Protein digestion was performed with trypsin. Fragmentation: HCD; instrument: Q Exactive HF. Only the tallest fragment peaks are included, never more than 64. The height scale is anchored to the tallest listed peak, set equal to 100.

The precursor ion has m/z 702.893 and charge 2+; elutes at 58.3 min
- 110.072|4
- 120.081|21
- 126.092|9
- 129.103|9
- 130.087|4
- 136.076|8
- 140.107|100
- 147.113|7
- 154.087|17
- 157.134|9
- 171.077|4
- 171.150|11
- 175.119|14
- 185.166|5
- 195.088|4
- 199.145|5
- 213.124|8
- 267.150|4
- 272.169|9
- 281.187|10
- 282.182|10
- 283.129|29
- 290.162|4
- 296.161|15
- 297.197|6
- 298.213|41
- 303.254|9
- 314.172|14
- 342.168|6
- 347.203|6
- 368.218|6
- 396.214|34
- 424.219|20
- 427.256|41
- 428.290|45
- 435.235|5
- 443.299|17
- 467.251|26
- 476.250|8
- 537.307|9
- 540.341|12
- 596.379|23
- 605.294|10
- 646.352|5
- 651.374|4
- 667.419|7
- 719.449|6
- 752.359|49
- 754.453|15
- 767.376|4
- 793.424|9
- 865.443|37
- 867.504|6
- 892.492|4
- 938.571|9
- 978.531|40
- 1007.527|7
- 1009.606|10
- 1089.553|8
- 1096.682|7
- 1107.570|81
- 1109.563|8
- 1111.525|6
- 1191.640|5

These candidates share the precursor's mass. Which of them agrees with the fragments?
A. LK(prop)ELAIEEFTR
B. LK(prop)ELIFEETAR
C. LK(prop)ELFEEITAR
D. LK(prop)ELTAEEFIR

B; LK(prop)ELIFEETAR. The b and y ions that match come to 8 for A, 12 for B, 9 for C and 8 for D.

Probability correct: 0.90
Peak assignments: 175.119 -> y1; 347.203 -> y3; 476.250 -> y4; 605.294 -> y5; 752.359 -> y6; 865.443 -> y7; 978.531 -> y8; 1107.570 -> y9; 646.352 -> y10^2; 298.213 -> b2; 427.256 -> b3; 540.341 -> b4; 424.219 -> y7-H2O^2; 1089.553 -> y9-H2O; 281.187 -> b2-NH3; 296.161 -> internal-K(prop)E-H2O; 314.172 -> internal-K(prop)E; 120.081 -> F immonium